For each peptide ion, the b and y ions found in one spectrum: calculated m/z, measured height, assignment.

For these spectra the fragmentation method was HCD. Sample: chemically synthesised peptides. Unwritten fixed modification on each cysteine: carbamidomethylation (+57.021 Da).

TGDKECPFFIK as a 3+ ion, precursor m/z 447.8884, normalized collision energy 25
147.113 | 0.130 y1
159.076 | 0.100 b2
260.197 | 0.070 y2
274.103 | 0.010 b3
326.197 | 0.170 y5++
346.139 | 0.070 b6++
394.666 | 0.020 b7++
402.198 | 0.010 b4
406.212 | 0.020 y6++
407.265 | 0.130 y3
468.200 | 0.030 b8++
531.241 | 0.030 b5
534.781 | 0.100 y8++
541.734 | 0.010 b9++
554.334 | 0.090 y4
592.294 | 0.280 y9++
620.805 | 1.000 y10++
651.386 | 0.300 y5
691.272 | 0.090 b6
811.417 | 0.050 y6
935.393 | 0.020 b8
940.460 | 0.050 y7
1082.461 | 0.020 b9

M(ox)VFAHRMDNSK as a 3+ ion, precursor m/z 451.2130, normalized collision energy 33
147.113 | 0.410 y1
232.111 | 0.020 y4++
234.145 | 0.160 y2
247.111 | 0.190 b2
297.631 | 0.030 y5++
348.188 | 0.160 y3
375.682 | 0.050 y6++
394.180 | 0.030 b3
444.211 | 0.290 y7++
445.212 | 0.040 b7++
463.215 | 0.050 y4
465.217 | 0.020 b4
479.730 | 0.540 y8++
553.264 | 1.000 y9++
594.255 | 0.050 y5
602.798 | 0.380 y10++
750.356 | 0.070 y6
887.415 | 0.080 y7
958.452 | 0.050 y8

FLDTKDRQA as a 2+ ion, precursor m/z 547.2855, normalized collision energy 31
261.160 | 0.130 b2
359.696 | 0.210 y6++
374.215 | 0.140 y3
376.187 | 0.100 b3
417.209 | 0.240 y7++
473.751 | 0.180 y8++
489.242 | 0.280 y4
502.762 | 0.070 b8++
617.337 | 0.250 y5
718.384 | 0.330 y6
833.411 | 1.000 y7
946.495 | 0.130 y8

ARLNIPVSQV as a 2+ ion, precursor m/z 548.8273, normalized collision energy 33
118.086 | 0.050 y1
246.145 | 0.080 y2
284.682 | 0.030 b5++
333.177 | 0.080 y3
333.208 | 0.250 b6++
382.742 | 0.030 b7++
426.259 | 0.030 b8++
455.272 | 0.170 b4
529.298 | 0.160 y5
568.357 | 1.000 b5
665.409 | 0.030 b6
764.478 | 0.620 b7
851.510 | 0.220 b8
979.568 | 0.100 b9

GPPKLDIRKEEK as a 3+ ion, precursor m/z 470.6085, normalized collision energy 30
147.113 | 0.040 y1
155.081 | 0.160 b2
252.134 | 0.040 b3
276.155 | 0.060 y2
380.229 | 0.010 b4
401.743 | 0.750 y6++
493.313 | 0.010 b5
503.314 | 0.020 b9++
515.798 | 0.050 y8++
567.835 | 0.040 b10++
579.846 | 0.100 y9++
608.340 | 0.280 b6
628.372 | 1.000 y10++
632.356 | 0.040 b11++
802.478 | 0.030 y6
917.505 | 0.010 y7
1030.589 | 0.040 y8

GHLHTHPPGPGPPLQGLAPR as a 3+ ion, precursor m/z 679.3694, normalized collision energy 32
175.119 | 0.020 y1
195.088 | 0.450 b2
272.172 | 0.040 y2
308.172 | 0.210 b3
342.172 | 0.020 b6++
343.209 | 0.030 y3
390.699 | 0.040 b7++
426.259 | 0.020 y8++
445.231 | 0.050 b4
456.293 | 0.010 y4
467.736 | 0.110 b9++
474.785 | 0.230 y9++
513.314 | 0.090 y5
544.773 | 0.110 b11++
546.278 | 0.050 b5
551.822 | 0.090 y11++
580.333 | 0.050 y12++
593.299 | 0.020 b12++
628.859 | 0.100 y13++
641.373 | 0.080 y6
677.385 | 1.000 y14++
683.337 | 0.210 b6
698.368 | 0.020 b14++
745.915 | 0.050 y15++
754.457 | 0.040 y7
762.397 | 0.020 b15++
796.439 | 0.040 y16++
847.450 | 0.010 b17++
851.510 | 0.210 y8
864.968 | 0.140 y17++
921.510 | 0.140 y18++
934.464 | 0.040 b9
948.562 | 0.140 y9
1005.584 | 0.070 y10
1088.538 | 0.050 b11
1102.637 | 0.090 y11
1159.658 | 0.080 y12
1256.711 | 0.110 y13
1353.764 | 0.120 y14

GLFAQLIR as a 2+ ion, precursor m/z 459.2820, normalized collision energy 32
171.113 | 0.180 b2
175.119 | 0.220 y1
265.176 | 0.020 y4++
288.203 | 0.120 y2
300.695 | 0.020 y5++
318.181 | 0.130 b3
374.229 | 0.030 y6++
389.218 | 0.020 b4
401.287 | 0.240 y3
529.346 | 0.600 y4
600.383 | 1.000 y5
747.451 | 0.980 y6

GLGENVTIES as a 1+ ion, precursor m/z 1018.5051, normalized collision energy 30
171.113 | 0.140 b2
228.134 | 0.140 b3
235.092 | 0.140 y2
348.177 | 0.040 y3
357.177 | 0.350 b4
449.224 | 0.070 y4
471.220 | 0.360 b5
570.288 | 1.000 b6
671.336 | 0.700 b7
784.420 | 0.310 b8
913.463 | 0.100 b9

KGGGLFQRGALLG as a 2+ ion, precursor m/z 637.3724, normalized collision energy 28
186.124 | 0.070 b2
189.123 | 0.120 y2
243.145 | 0.020 b3
300.167 | 0.020 b4
302.207 | 0.020 y3
413.251 | 0.100 b5
422.743 | 0.030 b8++
486.772 | 0.280 b10++
543.314 | 0.940 b11++
560.319 | 0.050 b6
586.367 | 0.200 y6
599.856 | 1.000 b12++
688.378 | 0.020 b7
714.426 | 0.100 y7
844.479 | 0.050 b8
861.494 | 0.250 y8
901.500 | 0.020 b9
972.537 | 0.060 b10
974.578 | 0.060 y9
1031.600 | 0.060 y10
1085.621 | 0.080 b11
1088.621 | 0.170 y11
1145.643 | 0.580 y12

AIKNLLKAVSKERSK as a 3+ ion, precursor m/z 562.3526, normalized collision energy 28
147.113 | 0.222 y1
185.128 | 0.222 b2
367.711 | 0.056 y6++
426.787 | 0.111 b8++
452.764 | 0.167 y8++
519.289 | 0.222 y4
573.354 | 0.111 y10++
629.896 | 0.167 y11++
647.383 | 0.111 y5
653.434 | 0.111 b6
686.917 | 0.833 y12++
734.416 | 0.333 y6
750.965 | 1.000 y13++
833.484 | 0.111 y7
904.521 | 0.111 y8

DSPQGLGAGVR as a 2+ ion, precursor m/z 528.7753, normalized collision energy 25
203.066 | 0.020 b2
331.209 | 0.020 y3
402.246 | 0.010 y4
427.746 | 1.000 y9++
459.267 | 0.130 y5
471.262 | 0.020 y10++
485.199 | 0.020 b5
572.352 | 0.030 y6
598.283 | 0.020 b6
629.373 | 0.170 y7
757.432 | 0.040 y8
854.484 | 0.060 y9

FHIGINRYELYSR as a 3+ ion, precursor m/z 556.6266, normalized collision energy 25
285.135 | 0.400 b2
398.219 | 0.130 b3
419.738 | 0.010 b7++
538.298 | 0.020 y4
550.778 | 0.030 y8++
565.791 | 0.020 b9++
607.320 | 0.020 y9++
635.831 | 0.550 y10++
692.373 | 1.000 y11++
760.902 | 0.020 y12++

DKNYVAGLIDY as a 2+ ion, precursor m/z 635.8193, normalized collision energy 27
182.081 | 0.530 y1
244.129 | 0.050 b2
297.108 | 1.000 y2
358.172 | 0.030 b3
374.685 | 0.030 b7++
410.192 | 0.170 y3
431.227 | 0.080 b8++
487.769 | 0.020 b9++
521.235 | 0.090 b4
523.276 | 0.020 y4
545.282 | 0.020 b10++
580.298 | 0.040 y5
620.304 | 0.260 b5
651.335 | 0.140 y6
691.341 | 0.200 b6
748.362 | 0.190 b7
750.403 | 0.030 y7
861.446 | 0.650 b8
974.531 | 0.420 b9
1089.557 | 0.280 b10